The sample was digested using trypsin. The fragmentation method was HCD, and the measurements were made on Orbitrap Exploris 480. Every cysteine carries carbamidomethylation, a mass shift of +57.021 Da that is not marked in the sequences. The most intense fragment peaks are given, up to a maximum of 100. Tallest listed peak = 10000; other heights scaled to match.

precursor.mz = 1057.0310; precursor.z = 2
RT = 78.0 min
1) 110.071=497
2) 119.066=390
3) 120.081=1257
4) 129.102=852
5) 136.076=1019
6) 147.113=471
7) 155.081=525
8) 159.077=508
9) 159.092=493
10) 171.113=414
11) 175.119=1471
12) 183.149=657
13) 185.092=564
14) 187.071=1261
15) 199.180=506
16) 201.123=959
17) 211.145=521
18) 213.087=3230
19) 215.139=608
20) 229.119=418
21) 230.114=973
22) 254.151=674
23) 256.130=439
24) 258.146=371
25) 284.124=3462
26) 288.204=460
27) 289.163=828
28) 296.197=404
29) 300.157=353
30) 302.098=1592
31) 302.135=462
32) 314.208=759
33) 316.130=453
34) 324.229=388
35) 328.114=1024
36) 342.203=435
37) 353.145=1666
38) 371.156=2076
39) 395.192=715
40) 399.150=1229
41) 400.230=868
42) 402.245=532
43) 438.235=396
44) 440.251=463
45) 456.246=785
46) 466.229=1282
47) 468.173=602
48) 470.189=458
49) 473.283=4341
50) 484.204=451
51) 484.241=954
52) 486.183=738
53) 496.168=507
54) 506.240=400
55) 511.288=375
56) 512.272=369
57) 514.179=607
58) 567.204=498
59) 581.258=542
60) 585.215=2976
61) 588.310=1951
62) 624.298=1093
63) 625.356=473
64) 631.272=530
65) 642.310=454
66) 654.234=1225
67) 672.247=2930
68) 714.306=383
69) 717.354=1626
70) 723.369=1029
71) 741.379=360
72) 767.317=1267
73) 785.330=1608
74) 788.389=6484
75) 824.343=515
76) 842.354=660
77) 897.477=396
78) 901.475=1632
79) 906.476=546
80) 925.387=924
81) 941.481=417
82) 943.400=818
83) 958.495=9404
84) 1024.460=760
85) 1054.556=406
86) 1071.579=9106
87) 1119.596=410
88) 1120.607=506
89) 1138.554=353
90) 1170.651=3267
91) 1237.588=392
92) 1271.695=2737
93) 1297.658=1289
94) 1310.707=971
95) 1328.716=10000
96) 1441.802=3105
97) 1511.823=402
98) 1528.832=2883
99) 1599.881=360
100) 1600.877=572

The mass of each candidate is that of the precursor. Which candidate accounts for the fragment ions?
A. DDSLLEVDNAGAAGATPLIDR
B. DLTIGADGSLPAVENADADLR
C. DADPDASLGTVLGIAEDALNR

Option C: DADPDASLGTVLGIAEDALNR. Tally of matched b and y ions: 1 for A, 3 for B and 26 for C.

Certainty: 0.90
Marked peaks:
m/z 175.12: y_1
m/z 289.16: y_2
m/z 402.25: y_3
m/z 473.28: y_4
m/z 588.31: y_5
m/z 717.35: y_6
m/z 788.39: y_7
m/z 901.48: y_8
m/z 958.50: y_9
m/z 1071.58: y_10
m/z 1170.65: y_11
m/z 1271.70: y_12
m/z 1328.72: y_13
m/z 1441.80: y_14
m/z 1528.83: y_15
m/z 1599.88: y_16
m/z 906.48: y_18²⁺
m/z 187.07: b_2
m/z 302.10: b_3
m/z 399.15: b_4
m/z 514.18: b_5
m/z 585.22: b_6
m/z 672.25: b_7
m/z 785.33: b_8
m/z 842.35: b_9
m/z 943.40: b_10
m/z 1054.56: y_10-NH3
m/z 1310.71: y_13-H2O
m/z 897.48: y_18-H2O²⁺
m/z 496.17: b_5-H2O
m/z 567.20: b_6-H2O
m/z 654.23: b_7-H2O
m/z 767.32: b_8-H2O
m/z 824.34: b_9-H2O
m/z 925.39: b_10-H2O
m/z 1024.46: b_11-H2O
m/z 159.08: a_2
m/z 371.16: a_4
m/z 486.18: a_5
m/z 171.11: internal-LG
m/z 185.09: internal-DP-CO
m/z 201.12: internal-SL
m/z 213.09: internal-DP
m/z 258.15: internal-SLG
m/z 284.12: internal-ADP
m/z 296.20: internal-TVL-H2O
m/z 300.16: internal-DAL
m/z 314.21: internal-TVL
m/z 328.11: internal-DPD
m/z 484.24: internal-PDASL
m/z 1600.88: y_16+i